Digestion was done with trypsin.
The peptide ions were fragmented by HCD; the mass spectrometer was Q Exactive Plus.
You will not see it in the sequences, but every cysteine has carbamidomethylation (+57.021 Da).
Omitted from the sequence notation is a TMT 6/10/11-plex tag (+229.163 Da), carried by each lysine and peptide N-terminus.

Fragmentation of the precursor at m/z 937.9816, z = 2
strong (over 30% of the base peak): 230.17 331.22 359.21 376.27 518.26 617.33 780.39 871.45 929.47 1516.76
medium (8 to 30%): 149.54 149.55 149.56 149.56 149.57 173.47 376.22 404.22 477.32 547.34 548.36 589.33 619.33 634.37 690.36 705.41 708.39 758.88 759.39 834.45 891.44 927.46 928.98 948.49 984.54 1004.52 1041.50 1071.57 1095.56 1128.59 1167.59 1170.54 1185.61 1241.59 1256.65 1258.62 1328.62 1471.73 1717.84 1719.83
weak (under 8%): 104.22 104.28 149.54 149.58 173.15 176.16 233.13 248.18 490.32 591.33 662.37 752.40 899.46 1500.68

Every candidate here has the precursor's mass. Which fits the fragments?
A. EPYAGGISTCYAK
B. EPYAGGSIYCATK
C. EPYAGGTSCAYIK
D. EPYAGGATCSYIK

B, EPYAGGSIYCATK. In terms of matched b and y ions, the counts are 12 for A, 18 for B, 10 for C and 10 for D.

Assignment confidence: 90%
Matched peaks:
y(1): 376.27
y(2): 477.32
y(3): 548.36
y(4): 708.39
y(5): 871.45
y(6): 984.54
y(7): 1071.57
y(8): 1128.59
y(9): 1185.61
y(10): 1256.65
y(12): 1516.76
y(12)(2+): 758.88
b(1): 359.21
b(3): 619.33
b(4): 690.36
b(7): 891.44
b(8): 1004.52
b(9): 1167.59
a(1): 331.22
a(3): 591.33
a(4): 662.37
p-18(2+): 928.98
p-17(2+): 929.47
whole tag: 230.17
y(12)(2+) isotope: 759.39